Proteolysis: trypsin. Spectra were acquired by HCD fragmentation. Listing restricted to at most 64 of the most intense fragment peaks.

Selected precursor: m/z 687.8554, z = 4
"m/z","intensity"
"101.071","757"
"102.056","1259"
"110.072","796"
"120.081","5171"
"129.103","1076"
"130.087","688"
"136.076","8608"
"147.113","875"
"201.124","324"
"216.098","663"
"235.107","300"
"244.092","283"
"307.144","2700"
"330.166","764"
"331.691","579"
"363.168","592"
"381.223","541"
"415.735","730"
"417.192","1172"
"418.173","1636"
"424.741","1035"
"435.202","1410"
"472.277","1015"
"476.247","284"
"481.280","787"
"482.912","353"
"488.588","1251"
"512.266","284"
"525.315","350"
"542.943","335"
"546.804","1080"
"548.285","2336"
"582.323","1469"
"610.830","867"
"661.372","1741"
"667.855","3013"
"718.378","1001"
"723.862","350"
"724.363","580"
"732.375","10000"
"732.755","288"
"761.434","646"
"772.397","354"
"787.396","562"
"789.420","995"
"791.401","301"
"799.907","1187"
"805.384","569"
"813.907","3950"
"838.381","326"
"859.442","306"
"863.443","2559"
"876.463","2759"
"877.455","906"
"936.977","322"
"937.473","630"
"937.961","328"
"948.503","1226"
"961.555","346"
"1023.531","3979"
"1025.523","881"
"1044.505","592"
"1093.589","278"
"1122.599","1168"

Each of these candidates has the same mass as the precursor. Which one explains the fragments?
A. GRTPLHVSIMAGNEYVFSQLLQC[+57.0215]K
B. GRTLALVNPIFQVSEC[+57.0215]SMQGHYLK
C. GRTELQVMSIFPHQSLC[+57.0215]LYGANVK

The answer is A, GRTPLHVSIMAGNEYVFSQLLQC[+57.0215]K. Matching the b and y ions to the spectrum gives 27 for A, 2 for B and 1 for C.

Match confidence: 99%
Interpreted peaks: {"immonium Q": 101.071, "immonium E": 102.056, "immonium H": 110.072, "immonium F": 120.081, "y1-H2O": 129.103, "y1-NH3": 130.087, "immonium Y": 136.076, "y1": 147.113, "int. SI": 201.124, "int. SQ": 216.098, "int. FS": 235.107, "int. NE": 244.092, "y2": 307.144, "b6²⁺": 331.691, "int. FSQ": 363.168, "b7²⁺": 381.223, "b8-H2O²⁺": 415.735, "y3-H2O": 417.192, "y3-NH3": 418.173, "b8²⁺": 424.741, "y3": 435.202, "b9-H2O²⁺": 472.277, "int. FSQL": 476.247, "b9²⁺": 481.280, "b14³⁺": 488.588, "y8²⁺": 512.266, "b5": 525.315, "b15³⁺": 542.943, "b10²⁺": 546.804, "y4": 548.285, "b11²⁺": 582.323, "b12²⁺": 610.830, "y5": 661.372, "b13²⁺": 667.855, "b14-NH3²⁺": 723.862, "b14-NH3²⁺ 13C": 724.363, "b14²⁺": 732.375, "b7": 761.434, "y6-NH3": 772.397, "y6": 789.420, "b15-NH3²⁺": 805.384, "b15²⁺": 813.907, "y7-NH3": 859.442, "b16²⁺": 863.443, "y7": 876.463, "b17²⁺": 936.977, "b17²⁺ 13C": 937.473, "b9": 961.555, "y8": 1023.531, "y9": 1122.599}